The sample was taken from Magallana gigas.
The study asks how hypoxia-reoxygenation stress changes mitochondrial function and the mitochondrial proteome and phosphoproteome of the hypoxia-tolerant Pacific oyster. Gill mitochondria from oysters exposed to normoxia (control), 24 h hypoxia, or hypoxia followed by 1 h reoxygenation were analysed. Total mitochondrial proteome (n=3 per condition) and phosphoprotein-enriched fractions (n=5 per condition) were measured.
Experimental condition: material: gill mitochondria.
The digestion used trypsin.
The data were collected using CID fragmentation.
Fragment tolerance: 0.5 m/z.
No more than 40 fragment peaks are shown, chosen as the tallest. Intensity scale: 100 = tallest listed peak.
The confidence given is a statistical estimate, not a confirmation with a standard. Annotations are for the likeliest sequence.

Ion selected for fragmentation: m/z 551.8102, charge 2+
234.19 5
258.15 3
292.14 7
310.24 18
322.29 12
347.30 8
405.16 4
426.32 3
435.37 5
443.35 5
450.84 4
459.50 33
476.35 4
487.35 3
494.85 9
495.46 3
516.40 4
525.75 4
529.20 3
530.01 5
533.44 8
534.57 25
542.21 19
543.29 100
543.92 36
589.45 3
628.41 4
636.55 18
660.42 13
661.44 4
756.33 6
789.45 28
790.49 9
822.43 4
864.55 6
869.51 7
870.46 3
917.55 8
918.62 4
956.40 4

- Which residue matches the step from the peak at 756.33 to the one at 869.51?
  Subtraction gives 113.18, which matches the residue mass of leucine or isoleucine (L/I) (113.08).

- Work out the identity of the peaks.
  234.19 y2, 347.30 y3, 476.35 y4, 589.45 y5, 660.42 y6, 789.45 y7, 917.55 y8, 459.50 y8++, 494.85 y9++, 443.35 b4, 756.33 b7, 869.51 b8, 956.40 b9, 426.32 b4-NH3, 543.29 p-H2O++, 661.44 y6 isotope, 790.49 y7 isotope, 870.46 b8 isotope, 918.62 y8 isotope

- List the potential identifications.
  NAKEALELSK - 99%